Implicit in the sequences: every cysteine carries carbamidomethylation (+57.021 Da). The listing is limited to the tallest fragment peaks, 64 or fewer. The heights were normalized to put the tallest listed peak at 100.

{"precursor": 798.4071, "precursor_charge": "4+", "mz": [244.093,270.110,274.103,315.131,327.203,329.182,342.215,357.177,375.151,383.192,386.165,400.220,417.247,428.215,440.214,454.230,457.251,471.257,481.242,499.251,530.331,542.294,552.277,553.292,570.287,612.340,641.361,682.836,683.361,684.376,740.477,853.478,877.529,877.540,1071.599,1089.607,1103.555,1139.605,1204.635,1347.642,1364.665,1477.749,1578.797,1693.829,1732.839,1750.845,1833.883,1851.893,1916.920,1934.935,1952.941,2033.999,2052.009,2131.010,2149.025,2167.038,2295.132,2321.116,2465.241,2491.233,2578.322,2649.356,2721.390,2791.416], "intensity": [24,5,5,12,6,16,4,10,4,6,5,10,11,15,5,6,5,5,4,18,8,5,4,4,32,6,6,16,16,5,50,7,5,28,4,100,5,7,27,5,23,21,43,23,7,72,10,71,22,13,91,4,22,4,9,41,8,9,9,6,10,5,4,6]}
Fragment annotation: 417.247 = y3 +LER | 530.331 = y4 +I | 877.529 = y7 +HPI | 1089.607 = y9 +PD | 1204.635 = y10 +D | 1364.665 = y11 +C | 682.836 = y11^2+ | 1477.749 = y12 +L | 1578.797 = y13 +T | 1693.829 = y14 +D | 1750.845 = y15 +G | 1851.893 = y16 +T | 1952.941 = y17 +T | 2052.009 = y18 +V | 2167.038 = y19 +D | 244.093 = b3 +AGD | 357.177 = b4 +I | 428.215 = b5 +A | 499.251 = b6 +A | 570.287 = b7 +A | 853.478 = b10 +IGL | 1139.605 = b12 +K[Carbamyl]D | 400.220 = y3-NH3 | 1071.599 = y9-H2O | 1347.642 = y11-NH3 | 1732.839 = y15-H2O | 1833.883 = y16-H2O | 1934.935 = y17-H2O | 2033.999 = y18-H2O | 2149.025 = y19-H2O | 2321.116 = y20-NH3 | 2491.233 = y22-NH3 | 481.242 = b6-H2O | 552.277 = b7-H2O | 329.182 = a4 | 471.257 = a6 | 542.294 = a7 | 274.103 = TGD internal | 327.203 = IAAA internal | 342.215 = GLK[Carbamyl] internal | 375.151 = TTGD internal
Call: AGDIAAAIGLK[Carbamyl]DVTTGDTLCDPDHPIILER, probable
Modified residues: carbamylation on K11
Formula: C136H224N38O48S
Monoisotopic mass: 3189.5976 Da
Precursor mass error: +0.5 ppm
Intensity explained: 78%
Bond coverage: 20 of 29
Order not fixed by the main ion series: A1-D3, I8-L10, P22-D23, H24-I26, L28-R30

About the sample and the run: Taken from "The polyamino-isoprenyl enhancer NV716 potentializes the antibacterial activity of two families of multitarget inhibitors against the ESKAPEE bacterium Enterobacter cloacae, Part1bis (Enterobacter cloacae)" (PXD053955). Species of origin: Enterobacter cloacae. The peptides result from digestion with trypsin. Spectrometer: Q Exactive Plus. Note that fragments of known charge are reported as if singly charged.